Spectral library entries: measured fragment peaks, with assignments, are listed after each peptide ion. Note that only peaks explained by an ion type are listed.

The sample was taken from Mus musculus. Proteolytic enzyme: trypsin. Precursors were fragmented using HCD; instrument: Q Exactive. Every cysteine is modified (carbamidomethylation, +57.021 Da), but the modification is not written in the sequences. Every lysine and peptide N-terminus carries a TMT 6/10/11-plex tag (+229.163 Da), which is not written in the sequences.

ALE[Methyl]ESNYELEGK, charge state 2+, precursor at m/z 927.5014
Peak: 136.076, Intensity: 5 Imm-Y;
Peak: 229.155, Intensity: 2 internal LE[Methyl]-28;
Peak: 230.170, Intensity: 100 whole tag;
Peak: 257.150, Intensity: 2 internal LE[Methyl];
Peak: 273.213, Intensity: 26 a1;
Peak: 301.208, Intensity: 54 b1;
Peak: 376.276, Intensity: 11 y1;
Peak: 386.297, Intensity: 11 a2;
Peak: 414.292, Intensity: 36 b2;
Peak: 433.298, Intensity: 40 y2;
Peak: 529.356, Intensity: 4 a3;
Peak: 544.331, Intensity: 5 y3-18;
Peak: 557.350, Intensity: 22 b3;
Peak: 562.340, Intensity: 13 y3;
Peak: 658.398, Intensity: 7 y4-17;
Peak: 675.424, Intensity: 15 y4;
Peak: 686.393, Intensity: 18 b4;
Peak: 745.432, Intensity: 3 a5;
Peak: 773.426, Intensity: 6 b5;
Peak: 786.458, Intensity: 2 y5-18;
Peak: 804.466, Intensity: 6 y5;
Peak: 859.475, Intensity: 2 a6;
Peak: 869.456, Intensity: 1 b6-18;
Peak: 887.466, Intensity: 11 b6;
Peak: 918.495, Intensity: 3 precursor-18^2+;
Peak: 918.988, Intensity: 4 precursor-17^2+;
Peak: 967.532, Intensity: 6 y6;
Peak: 1022.538, Intensity: 4 a7;
Peak: 1050.530, Intensity: 7 b7;
Peak: 1081.573, Intensity: 3 y7;
Peak: 1151.583, Intensity: 2 y8-17;
Peak: 1168.608, Intensity: 5 y8;
Peak: 1179.575, Intensity: 7 b8;
Peak: 1279.646, Intensity: 1 y9-18;
Peak: 1292.654, Intensity: 3 b9;
Peak: 1297.650, Intensity: 3 y9;
Peak: 1421.699, Intensity: 3 b10;
Peak: 1422.695, Intensity: 3 y10-18;
Peak: 1440.710, Intensity: 2 y10;
Peak: 1441.717, Intensity: 3 y10 isotope;
Peak: 1553.779, Intensity: 2 y11
Est. probability: 90%

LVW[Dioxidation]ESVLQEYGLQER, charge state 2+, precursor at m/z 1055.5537
Peak: 101.072, Intensity: 3 Imm-Q;
Peak: 136.076, Intensity: 9 Imm-Y;
Peak: 158.093, Intensity: 7 y1-17;
Peak: 171.113, Intensity: 3 internal GL;
Peak: 175.119, Intensity: 24 y1;
Peak: 230.171, Intensity: 100 whole tag;
Peak: 240.098, Intensity: 3 internal QE-18;
Peak: 242.150, Intensity: 5 internal LQ;
Peak: 258.109, Intensity: 5 internal QE;
Peak: 315.260, Intensity: 26 a1;
Peak: 343.255, Intensity: 46 b1;
Peak: 348.120, Intensity: 3 internal W[Dioxidation]E;
Peak: 414.329, Intensity: 7 a2;
Peak: 415.193, Intensity: 3 y3-17;
Peak: 432.222, Intensity: 3 y3;
Peak: 442.323, Intensity: 16 b2;
Peak: 602.327, Intensity: 7 y5;
Peak: 632.396, Intensity: 3 a3;
Peak: 660.392, Intensity: 9 b3;
Peak: 748.363, Intensity: 2 y6-17;
Peak: 761.441, Intensity: 7 a4;
Peak: 765.390, Intensity: 14 y6;
Peak: 789.436, Intensity: 13 b4;
Peak: 848.469, Intensity: 3 a5;
Peak: 858.456, Intensity: 5 b5-18;
Peak: 876.467, Intensity: 17 b5;
Peak: 894.435, Intensity: 5 y7;
Peak: 947.542, Intensity: 5 a6;
Peak: 957.524, Intensity: 3 b6-18;
Peak: 975.537, Intensity: 13 b6;
Peak: 1022.496, Intensity: 4 y8;
Peak: 1088.615, Intensity: 5 b7;
Peak: 1135.573, Intensity: 7 y9;
Peak: 1216.676, Intensity: 2 b8;
Peak: 1217.680, Intensity: 3 b8 isotope;
Peak: 1234.646, Intensity: 3 y10;
Peak: 1321.679, Intensity: 6 y11;
Peak: 1345.720, Intensity: 1 b9;
Peak: 1651.758, Intensity: 6 y13-17;
Peak: 1767.839, Intensity: 3 y14
Est. probability: 90%

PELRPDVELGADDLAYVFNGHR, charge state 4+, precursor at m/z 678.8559
Peak: 110.072, Intensity: 8 Imm-H;
Peak: 120.081, Intensity: 12 Imm-F;
Peak: 136.076, Intensity: 81 Imm-Y;
Peak: 158.093, Intensity: 5 y1-17;
Peak: 175.119, Intensity: 27 y1;
Peak: 195.088, Intensity: 5 internal GH;
Peak: 207.113, Intensity: 7 internal AY-28;
Peak: 230.170, Intensity: 13 whole tag;
Peak: 231.062, Intensity: 3 internal DD;
Peak: 235.108, Intensity: 4 internal AY;
Peak: 235.144, Intensity: 14 internal YV-28;
Peak: 244.093, Intensity: 3 internal GAD;
Peak: 263.139, Intensity: 3 internal YV;
Peak: 312.178, Intensity: 3 y2;
Peak: 352.174, Intensity: 3 y3-17;
Peak: 359.120, Intensity: 3 internal GADD;
Peak: 369.200, Intensity: 9 y3;
Peak: 456.266, Intensity: 11 b2;
Peak: 466.216, Intensity: 5 y4-17;
Peak: 469.270, Intensity: 28 b6^2+;
Peak: 483.243, Intensity: 18 y4;
Peak: 518.804, Intensity: 6 b7^2+;
Peak: 583.325, Intensity: 24 b8^2+;
Peak: 613.284, Intensity: 6 y5-17;
Peak: 630.311, Intensity: 52 y5;
Peak: 639.867, Intensity: 11 b9^2+;
Peak: 668.377, Intensity: 23 b10^2+;
Peak: 703.896, Intensity: 11 b11^2+;
Peak: 708.425, Intensity: 3 b4-17;
Peak: 712.356, Intensity: 3 y6-17;
Peak: 725.459, Intensity: 2 b4;
Peak: 729.380, Intensity: 23 y6;
Peak: 761.410, Intensity: 19 b12^2+;
Peak: 809.918, Intensity: 5 b13-18^2+;
Peak: 818.923, Intensity: 100 b13^2+;
Peak: 875.470, Intensity: 13 b14^2+;
Peak: 875.967, Intensity: 15 b14^2+ isotope;
Peak: 892.443, Intensity: 18 y7;
Peak: 910.985, Intensity: 14 b15^2+;
Peak: 937.527, Intensity: 2 b6;
Peak: 963.481, Intensity: 8 y8
Est. probability: 99%

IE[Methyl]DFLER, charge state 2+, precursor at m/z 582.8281
Peak: 102.056, Intensity: 4 Imm-E;
Peak: 112.087, Intensity: 9 Imm-R-17;
Peak: 120.081, Intensity: 26 Imm-F;
Peak: 157.109, Intensity: 4 y1-18;
Peak: 158.093, Intensity: 15 y1-17;
Peak: 175.119, Intensity: 91 y1;
Peak: 215.139, Intensity: 2 internal LE-28;
Peak: 230.171, Intensity: 68 whole tag;
Peak: 233.165, Intensity: 7 internal FL-28;
Peak: 241.082, Intensity: 2 internal E[Methyl]D-18;
Peak: 243.134, Intensity: 5 internal LE;
Peak: 259.093, Intensity: 7 internal E[Methyl]D;
Peak: 261.160, Intensity: 5 internal FL;
Peak: 263.103, Intensity: 2 internal DF;
Peak: 287.135, Intensity: 8 y2-17;
Peak: 304.162, Intensity: 4 y2;
Peak: 315.260, Intensity: 20 a1;
Peak: 343.255, Intensity: 24 b1;
Peak: 388.151, Intensity: 3 internal E[Methyl]DF-18;
Peak: 400.220, Intensity: 5 y3-17;
Peak: 406.161, Intensity: 7 internal E[Methyl]DF;
Peak: 417.247, Intensity: 3 y3;
Peak: 458.319, Intensity: 2 a2;
Peak: 486.314, Intensity: 13 b2;
Peak: 547.289, Intensity: 4 y4-17;
Peak: 564.315, Intensity: 64 y4;
Peak: 601.340, Intensity: 100 b3;
Peak: 662.317, Intensity: 2 y5-17;
Peak: 679.341, Intensity: 4 y5;
Peak: 720.414, Intensity: 8 a4;
Peak: 748.409, Intensity: 37 b4;
Peak: 822.401, Intensity: 7 y6;
Peak: 833.498, Intensity: 4 a5;
Peak: 861.492, Intensity: 13 b5
Est. probability: 90%